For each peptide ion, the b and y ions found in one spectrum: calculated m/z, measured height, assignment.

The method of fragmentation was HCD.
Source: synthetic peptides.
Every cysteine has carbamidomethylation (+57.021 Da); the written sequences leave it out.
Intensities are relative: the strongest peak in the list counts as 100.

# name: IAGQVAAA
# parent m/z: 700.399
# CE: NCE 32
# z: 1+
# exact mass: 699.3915
161.092, 7 "y2"
185.128, 56 "b2"
232.129, 4 "y3"
242.150, 27 "b3"
331.198, 8 "y4"
370.208, 100 "b4"
469.277, 38 "b5"
540.314, 25 "b6"
611.351, 12 "b7"

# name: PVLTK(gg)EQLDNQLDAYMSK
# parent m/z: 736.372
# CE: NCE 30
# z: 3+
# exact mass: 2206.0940
147.113, 20 "y1"
197.128, 100 "b2"
234.145, 43 "y2"
310.213, 19 "b3"
365.185, 34 "y3"
411.260, 8 "b4"
455.753, 11 "b7^2"
512.295, 7 "b8^2"
528.249, 23 "y4"
569.809, 9 "b9^2"
599.286, 35 "y5"
626.830, 6 "b10^2"
653.398, 9 "b5"
690.859, 11 "b11^2"
714.313, 54 "y6"
782.441, 11 "b6"
827.397, 66 "y7"
910.499, 17 "b7"
949.452, 11 "y15^2"
955.455, 18 "y8"
1005.994, 8 "y16^2"
1069.498, 27 "y9"
1138.610, 11 "b9"
1184.525, 35 "y10"
1297.609, 14 "y11"
1425.668, 7 "y12"

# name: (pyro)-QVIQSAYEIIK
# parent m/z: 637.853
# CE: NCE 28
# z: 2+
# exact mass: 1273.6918
147.113, 19 "y1"
260.197, 14 "y2"
324.192, 26 "b3"
373.281, 10 "y3"
452.250, 12 "b4"
476.261, 10 "y8^2"
502.324, 7 "y4"
532.803, 6 "y9^2"
539.282, 8 "b5"
665.387, 32 "y5"
736.424, 32 "y6"
773.383, 3 "b7"
823.456, 100 "y7"
902.425, 3 "b8"
951.515, 36 "y8"

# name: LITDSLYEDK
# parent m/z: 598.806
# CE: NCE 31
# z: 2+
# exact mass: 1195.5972
147.113, 2 "y1"
227.175, 22 "b2"
262.140, 9 "y2"
328.223, 2 "b3"
391.182, 8 "y3"
554.246, 15 "y4"
667.330, 5 "y5"
754.362, 19 "y6"
869.389, 14 "y7"
970.436, 100 "y8"
1083.520, 8 "y9"

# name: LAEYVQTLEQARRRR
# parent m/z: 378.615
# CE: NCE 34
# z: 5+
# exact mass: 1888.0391
175.119, 89 "y1"
185.128, 100 "b2"
244.164, 3 "y3^2"
281.511, 13 "y6^3"
314.171, 78 "b3"
324.525, 9 "y7^3"
331.220, 2 "y2"
357.733, 3 "y5^2"
362.220, 27 "y8^3"
395.902, 49 "y9^3"
421.763, 9 "y6^2"
438.588, 11 "y10^3"
471.611, 4 "y11^3"
486.284, 14 "y7^2"
525.966, 3 "y12^3"
542.826, 14 "y8^2"
593.350, 11 "y9^2"
657.379, 6 "y10^2"
706.913, 2 "y11^2"

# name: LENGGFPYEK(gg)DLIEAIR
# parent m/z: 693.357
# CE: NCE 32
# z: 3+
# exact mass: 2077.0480
175.119, 12 "y1"
243.134, 30 "b2"
288.203, 5 "y2"
301.187, 1 "y5^2"
357.177, 4 "b3"
359.240, 14 "y3"
414.198, 1 "b4"
488.283, 30 "y4"
536.311, 4 "y8^2"
600.833, 3 "y9^2"
601.367, 31 "y5"
618.288, 3 "b6"
682.364, 6 "y10^2"
714.451, 19 "y6"
730.891, 100 "y11^2"
804.425, 11 "y12^2"
829.478, 32 "y7"
832.936, 2 "y13^2"
860.415, 8 "b14^2"
861.446, 11 "y14^2"
895.933, 1 "b15^2"
918.468, 9 "y15^2"
982.989, 2 "y16^2"
1071.616, 15 "y8"
1200.658, 16 "y9"
1363.722, 7 "y10"
1460.774, 28 "y11"

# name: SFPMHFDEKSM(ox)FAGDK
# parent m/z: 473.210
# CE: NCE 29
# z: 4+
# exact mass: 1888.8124
147.113, 65 "y1"
235.108, 52 "b2"
262.140, 15 "y2"
269.137, 3 "y5^2"
319.161, 37 "y3"
390.198, 37 "y4"
450.218, 7 "y8^2"
476.547, 58 "y12^3"
514.740, 29 "y9^2"
520.227, 30 "y13^3"
537.267, 43 "y5"
552.578, 100 "y14^3"
572.253, 17 "y10^2"
645.787, 48 "y11^2"
684.302, 25 "y6"
714.317, 60 "y12^2"
771.334, 29 "y7"
779.837, 20 "y13^2"
1290.567, 4 "y11"

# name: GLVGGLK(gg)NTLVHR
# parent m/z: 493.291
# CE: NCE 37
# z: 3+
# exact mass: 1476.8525
156.593, 1 "y2^2"
171.113, 49 "b2"
175.119, 64 "y1"
206.127, 2 "y3^2"
270.181, 4 "b3"
312.178, 85 "y2"
327.203, 5 "b4"
384.224, 2 "b5"
411.246, 84 "y3"
491.283, 28 "y7^2"
524.330, 43 "y4"
534.314, 1 "b10^2"
547.825, 30 "y8^2"
576.336, 23 "y9^2"
604.847, 30 "y10^2"
625.378, 50 "y5"
652.378, 2 "b12^2"
654.381, 8 "y11^2"
739.421, 100 "y6"
981.559, 23 "y7"
1094.643, 2 "y8"
1151.664, 2 "y9"
1208.686, 3 "y10"

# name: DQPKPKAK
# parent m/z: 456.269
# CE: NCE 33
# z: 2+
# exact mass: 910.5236
147.113, 17 "y1"
218.150, 18 "y2"
244.093, 35 "b2"
334.726, 21 "y6^2"
346.245, 4 "y3"
398.756, 2 "y7^2"
443.298, 100 "y4"
571.393, 8 "y5"
668.445, 87 "y6"
765.425, 2 "b7"

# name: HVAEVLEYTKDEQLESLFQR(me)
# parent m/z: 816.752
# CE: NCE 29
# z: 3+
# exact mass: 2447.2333
189.135, 6 "y1"
237.135, 58 "b2"
308.172, 4 "b3"
437.214, 10 "b4"
464.262, 8 "y3"
536.283, 13 "b5"
577.346, 3 "y4"
643.325, 4 "b11^2"
649.367, 9 "b6"
664.378, 18 "y5"
703.867, 9 "y11^2"
707.846, 3 "b12^2"
754.391, 8 "y12^2"
778.409, 15 "b7"
793.420, 22 "y6"
835.923, 10 "y13^2"
892.939, 3 "b15^2"
900.444, 9 "y14^2"
906.504, 17 "y7"
941.473, 9 "b8"
956.986, 12 "y15^2"
1006.520, 10 "y16^2"
1034.563, 9 "y8"
1042.520, 8 "b9"
1071.042, 10 "y17^2"
1106.560, 100 "y18^2"
1156.094, 22 "y19^2"
1163.605, 9 "y9"
1278.632, 17 "y10"
1406.727, 4 "y11"

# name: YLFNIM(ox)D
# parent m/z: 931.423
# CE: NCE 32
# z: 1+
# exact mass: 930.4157
277.155, 100 "b2"
281.080, 98 "y2"
394.164, 43 "y3"
424.223, 27 "b3"
508.207, 9 "y4"
538.266, 48 "b4"
651.350, 26 "b5"
655.276, 8 "y5"
798.385, 3 "b6"